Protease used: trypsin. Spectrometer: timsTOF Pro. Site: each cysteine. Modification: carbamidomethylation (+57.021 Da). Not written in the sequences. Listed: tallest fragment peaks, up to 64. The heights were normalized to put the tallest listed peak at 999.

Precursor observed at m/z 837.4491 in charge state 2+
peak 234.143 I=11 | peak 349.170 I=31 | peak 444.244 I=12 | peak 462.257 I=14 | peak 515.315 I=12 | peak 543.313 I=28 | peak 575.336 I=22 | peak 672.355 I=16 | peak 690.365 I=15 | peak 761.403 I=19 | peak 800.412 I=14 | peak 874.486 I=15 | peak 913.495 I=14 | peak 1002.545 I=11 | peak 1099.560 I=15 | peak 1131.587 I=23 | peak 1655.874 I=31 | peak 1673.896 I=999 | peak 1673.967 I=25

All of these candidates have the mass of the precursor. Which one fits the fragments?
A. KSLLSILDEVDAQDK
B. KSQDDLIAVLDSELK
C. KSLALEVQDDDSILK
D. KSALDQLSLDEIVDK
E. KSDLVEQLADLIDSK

E, i.e. KSDLVEQLADLIDSK. b and y ion matches: 0 for A, 2 for B, 3 for C, 0 for D and 15 for E.

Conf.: 0.99
Annotation: 234.143 y(2), 349.170 y(3), 444.244 b(4), 462.257 y(4), 515.315 a(5), 543.313 b(5), 575.336 y(5), 672.355 b(6), 690.365 y(6), 761.403 y(7), 800.412 b(7), 874.486 y(8), 913.495 b(8), 1002.545 y(9), 1099.560 b(10), 1131.587 y(10), 1673.896 precursor